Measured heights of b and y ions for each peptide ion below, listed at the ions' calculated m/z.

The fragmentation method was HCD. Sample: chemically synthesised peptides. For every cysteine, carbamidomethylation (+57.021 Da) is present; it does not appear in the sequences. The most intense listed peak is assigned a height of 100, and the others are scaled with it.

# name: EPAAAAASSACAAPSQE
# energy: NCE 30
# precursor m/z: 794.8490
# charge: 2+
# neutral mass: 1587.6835
276.12 [17] (y2+)
298.14 [2] (b3+)
363.15 [11] (y3+)
369.18 [2] (b4+)
440.21 [5] (b5+)
460.20 [100] (y4+)
511.25 [6] (b6+)
531.24 [12] (y5+)
582.29 [7] (b7+)
669.32 [3] (b8+)
756.35 [2] (b9+)
827.39 [3] (b10+)
987.42 [5] (b11+)
1058.46 [6] (b12+)
1129.49 [10] (b13+)
END

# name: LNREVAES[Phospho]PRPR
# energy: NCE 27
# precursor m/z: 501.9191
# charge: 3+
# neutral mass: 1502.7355
175.12 [2] (y1+)
263.17 [100] (y4++)
272.17 [8] (y2+)
346.67 [2] (y5++)
496.24 [12] (y8++)
513.28 [1] (b4+)
612.35 [3] (b5+)
616.79 [8] (b10++)
683.38 [2] (b6+)
812.43 [4] (b7+)
END

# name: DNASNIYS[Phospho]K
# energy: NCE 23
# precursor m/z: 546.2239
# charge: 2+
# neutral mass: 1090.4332
147.11 [12] (y1+)
230.08 [100] (b2+)
301.11 [39] (b3+)
314.11 [16] (y2+)
388.15 [10] (b4+)
431.69 [6] (y7++)
477.17 [26] (y3+)
590.26 [20] (y4+)
615.27 [15] (b6+)
704.30 [33] (y5+)
778.34 [4] (b7+)
791.33 [83] (y6+)
862.37 [74] (y7+)
END

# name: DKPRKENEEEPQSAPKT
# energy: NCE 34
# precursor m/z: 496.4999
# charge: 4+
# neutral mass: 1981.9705
120.07 [7] (y1+)
173.11 [3] (y3++)
208.63 [1] (y4++)
244.13 [9] (b2+)
248.16 [8] (y2+)
252.14 [2] (y5++)
345.21 [74] (y3+)
364.70 [24] (y7++)
376.19 [5] (b9+++)
377.71 [1] (b6++)
416.25 [14] (y4+)
419.20 [11] (b10+++)
434.74 [3] (b7++)
451.55 [13] (b11+++)
494.24 [2] (b12+++)
497.28 [7] (b4+)
499.26 [8] (b8++)
503.28 [61] (y5+)
523.25 [2] (b13+++)
563.78 [29] (b9++)
628.30 [100] (b10++)
631.34 [5] (y6+)
676.83 [24] (b11++)
728.39 [5] (y7+)
740.85 [6] (b12++)
784.37 [2] (b13++)
1255.59 [1] (b10+)
END

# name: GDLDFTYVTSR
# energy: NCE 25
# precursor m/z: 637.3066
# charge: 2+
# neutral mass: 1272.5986
173.06 [9] (b2+)
175.12 [3] (y1+)
262.15 [10] (y2+)
286.14 [19] (b3+)
363.20 [34] (y3+)
401.17 [30] (b4+)
437.23 [4] (y7++)
462.27 [36] (y4+)
548.24 [19] (b5+)
551.28 [6] (y9++)
625.33 [70] (y5+)
649.28 [10] (b6+)
726.38 [100] (y6+)
812.35 [3] (b7+)
873.45 [76] (y7+)
911.41 [3] (b8+)
988.47 [67] (y8+)
1101.56 [5] (y9+)
END

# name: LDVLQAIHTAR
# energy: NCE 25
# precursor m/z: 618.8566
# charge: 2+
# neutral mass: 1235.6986
175.12 [13] (y1+)
229.12 [19] (b2+)
246.16 [11] (y2+)
328.19 [79] (b3+)
347.20 [34] (y3+)
398.72 [11] (y7++)
441.27 [25] (b4+)
455.27 [49] (y8++)
484.26 [69] (y4+)
496.28 [6] (b9++)
504.80 [100] (y9++)
562.31 [28] (y10++)
569.33 [15] (b5+)
597.35 [53] (y5+)
640.37 [24] (b6+)
668.38 [87] (y6+)
753.45 [11] (b7+)
796.44 [100] (y7+)
890.51 [15] (b8+)
909.53 [39] (y8+)
991.56 [7] (b9+)
1008.59 [8] (y9+)
1062.59 [4] (b10+)
1123.62 [2] (y10+)
END

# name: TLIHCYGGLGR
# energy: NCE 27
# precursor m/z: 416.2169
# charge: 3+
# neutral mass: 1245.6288
173.12 [2] (y3++)
175.12 [3] (y1+)
215.14 [17] (b2+)
232.14 [13] (y2+)
233.14 [1] (b4++)
345.22 [7] (y3+)
391.68 [2] (y7++)
402.25 [18] (y4+)
451.71 [1] (b8++)
459.27 [42] (y5+)
460.21 [100] (y8++)
465.28 [2] (b4+)
508.26 [1] (b9++)
516.76 [56] (y9++)
573.30 [14] (y10++)
622.33 [25] (y6+)
625.31 [3] (b5+)
782.36 [67] (y7+)
902.42 [1] (b8+)
919.42 [5] (y8+)
END